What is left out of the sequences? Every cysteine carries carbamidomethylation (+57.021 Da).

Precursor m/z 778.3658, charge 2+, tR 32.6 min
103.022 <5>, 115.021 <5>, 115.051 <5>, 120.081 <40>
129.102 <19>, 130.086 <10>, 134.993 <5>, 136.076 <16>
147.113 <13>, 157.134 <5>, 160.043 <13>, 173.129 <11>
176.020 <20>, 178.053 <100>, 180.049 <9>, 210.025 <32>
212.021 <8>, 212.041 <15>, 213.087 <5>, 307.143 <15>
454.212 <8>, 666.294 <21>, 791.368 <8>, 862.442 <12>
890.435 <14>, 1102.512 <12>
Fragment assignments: 147.11 y1, 307.14 y2, 454.21 y3, 666.29 y5, 791.37 b6, 890.44 b7, 1102.51 b9, 129.10 y1-18, 130.09 y1-17, 862.44 a7, 120.08 imm(F), 136.08 imm(Y)
Proposed sequence: DRELYNVPDFCK - probable, 90%
Chemical formula: C68H102N18O22S
Monoisotopic mass: 1554.7137 Da
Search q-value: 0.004
Measured neutral mass: 1554.717 Da
Residues the ladder does not order: D1-N6, P8-D9

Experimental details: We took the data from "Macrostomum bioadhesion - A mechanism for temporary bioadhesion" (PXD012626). The sample was prepared from Macrostomum lignano. Peptides were produced with trypsin as the protease. Spectra were acquired by HCD fragmentation; the instrument was Q Exactive.